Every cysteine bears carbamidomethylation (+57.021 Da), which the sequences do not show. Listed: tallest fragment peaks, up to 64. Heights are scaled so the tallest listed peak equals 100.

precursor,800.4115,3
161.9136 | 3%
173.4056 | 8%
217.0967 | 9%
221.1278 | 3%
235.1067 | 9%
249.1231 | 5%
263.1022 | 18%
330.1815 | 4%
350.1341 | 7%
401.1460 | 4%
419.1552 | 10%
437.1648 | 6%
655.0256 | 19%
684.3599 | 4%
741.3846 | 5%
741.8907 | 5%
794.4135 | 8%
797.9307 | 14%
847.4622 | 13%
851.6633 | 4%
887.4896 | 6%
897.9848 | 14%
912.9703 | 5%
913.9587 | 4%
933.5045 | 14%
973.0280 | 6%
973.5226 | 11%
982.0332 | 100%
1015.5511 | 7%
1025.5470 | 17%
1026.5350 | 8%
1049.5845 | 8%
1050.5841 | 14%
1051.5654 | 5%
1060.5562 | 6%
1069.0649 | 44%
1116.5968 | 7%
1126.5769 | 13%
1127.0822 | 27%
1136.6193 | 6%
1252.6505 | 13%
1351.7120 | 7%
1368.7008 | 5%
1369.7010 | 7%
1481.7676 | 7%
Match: FDSSPATVILDHTQLQQLTER - almost certain
Modifications: none
Chemical formula: C104H167N29O36
Monoisotopic mass: 2398.2129 Da
Intensity explained: 72%
Protein match: Acyl-CoA dehydrogenase (acdA1, A0A0D8FY89)
Protein's organism: Ferrimicrobium acidiphilum
Order taken from the database: L10-H12, L15-R21
Ion assignments: 235.1067 a2, 263.1022 b2, 350.1341 b3, 419.1552 b4-H2O, 437.1648 b4, 741.3846 y12++, 741.8907 y12++ isotope, 794.4135 p-H2O+++, 797.9307 y13++, 847.4622 y14++, 887.4896 y7, 897.9848 y15++, 933.5045 y16++, 973.0280 y17-H2O++, 973.5226 y17-NH3++, 982.0332 y17++, 1015.5511 y8, 1025.5470 y18++, 1060.5562 y19-NH3++, 1069.0649 y19++, 1116.5968 y9, 1126.5769 y20++, 1127.0822 y20++ isotope, 1481.7676 y12

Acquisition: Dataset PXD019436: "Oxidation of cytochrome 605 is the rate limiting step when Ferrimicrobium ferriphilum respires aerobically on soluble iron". The sample was prepared from Ferrimicrobium acidiphilum DSM 19497. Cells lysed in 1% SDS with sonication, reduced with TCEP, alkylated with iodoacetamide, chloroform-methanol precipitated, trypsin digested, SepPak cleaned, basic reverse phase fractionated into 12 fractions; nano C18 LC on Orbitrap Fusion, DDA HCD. Sample conditions: strain: DSM 19497; material: cells. Protease for the digest: trypsin. Recorded with HCD fragmentation (instrument: Orbitrap Fusion).